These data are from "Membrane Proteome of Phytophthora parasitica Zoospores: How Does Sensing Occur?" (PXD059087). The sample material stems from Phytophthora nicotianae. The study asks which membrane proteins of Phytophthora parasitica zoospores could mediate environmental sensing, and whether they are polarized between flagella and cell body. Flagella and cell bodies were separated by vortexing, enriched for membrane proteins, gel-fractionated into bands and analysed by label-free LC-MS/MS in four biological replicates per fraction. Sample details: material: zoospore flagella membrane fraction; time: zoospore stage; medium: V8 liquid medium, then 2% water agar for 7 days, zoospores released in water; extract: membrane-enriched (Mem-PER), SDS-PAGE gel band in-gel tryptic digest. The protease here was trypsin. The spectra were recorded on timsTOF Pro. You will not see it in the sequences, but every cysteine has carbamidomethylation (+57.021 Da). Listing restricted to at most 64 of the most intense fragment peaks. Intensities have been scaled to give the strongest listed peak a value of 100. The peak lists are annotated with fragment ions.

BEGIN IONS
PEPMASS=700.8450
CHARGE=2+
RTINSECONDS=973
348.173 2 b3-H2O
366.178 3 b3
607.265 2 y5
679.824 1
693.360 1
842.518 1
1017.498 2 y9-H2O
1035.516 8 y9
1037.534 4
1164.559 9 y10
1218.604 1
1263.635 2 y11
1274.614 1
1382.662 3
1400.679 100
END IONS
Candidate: HVEPFALGSCQR (confidence 0.90)
Mods: only the fixed ones
Calculated monoisotopic mass: 1399.6667 Da
Precursor mass error: +6.3 ppm
Matched intensity: 19%
Bonds covered: 4 of 11
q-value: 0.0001
Measured neutral mass: 1399.675 Da